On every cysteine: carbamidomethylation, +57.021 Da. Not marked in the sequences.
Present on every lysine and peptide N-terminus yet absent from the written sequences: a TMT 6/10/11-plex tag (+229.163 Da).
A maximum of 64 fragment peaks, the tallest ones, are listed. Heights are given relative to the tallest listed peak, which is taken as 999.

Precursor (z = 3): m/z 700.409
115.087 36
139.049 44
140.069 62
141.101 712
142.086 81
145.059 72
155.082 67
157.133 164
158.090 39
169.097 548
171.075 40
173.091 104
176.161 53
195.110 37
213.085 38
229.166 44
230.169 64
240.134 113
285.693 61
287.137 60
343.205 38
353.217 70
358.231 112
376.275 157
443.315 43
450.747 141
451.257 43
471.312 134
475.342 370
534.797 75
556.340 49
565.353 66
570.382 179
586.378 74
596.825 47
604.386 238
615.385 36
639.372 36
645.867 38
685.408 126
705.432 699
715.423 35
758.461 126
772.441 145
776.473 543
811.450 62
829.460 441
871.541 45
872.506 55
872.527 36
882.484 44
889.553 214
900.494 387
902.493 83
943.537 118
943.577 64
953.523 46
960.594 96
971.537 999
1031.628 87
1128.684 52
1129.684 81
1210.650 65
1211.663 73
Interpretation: QLVDSGAAPAAIATEVK
Match probability: 99%
Competing matches: none found
Modified residues: only the fixed ones; Cleavages seen: 16 of 16; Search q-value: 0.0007; Source protein: Eukaryotic initiation factor (HaLaN_20793, A0A699ZM13); Observed mass: 2098.205 Da; Order not shown by the fragments: none
Peaks accounted for:
141.101,internal AP-CO
145.059,internal SG
155.082,internal AT-H2O
169.097,internal AP
173.091,internal AT
230.169,whole tag
240.134,internal AAP
287.137,internal SGAA
353.217,y4++
358.231,b1
376.275,y1
443.315,a2
471.312,b2
475.342,y2
556.340,y9-NH3++
570.382,b3
586.378,y3-H2O
604.386,y3
685.408,b4
705.432,y4
758.461,y5-H2O
772.441,b5
776.473,y5
811.450,b6-H2O
829.460,b6
871.541,y6-H2O
872.506,a7
872.527,y6-NH3
882.484,b7-H2O
889.553,y6
900.494,b7
943.537,a8
943.577,y7-NH3
953.523,b8-H2O
960.594,y7
971.537,b8
1031.628,y8
1128.684,y9
1210.650,b11
1211.663,b11 isotope

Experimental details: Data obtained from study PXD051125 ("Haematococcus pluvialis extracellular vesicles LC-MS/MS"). EVs isolated from culture medium; proteins extracted with an exosome protein kit, reduced with DTT, alkylated with iodoacetamide, trypsin digested, C18 desalted, TMT labelled, HPLC fractionated, LC-MS/MS, MaxQuant. Proteins were digested with trypsin.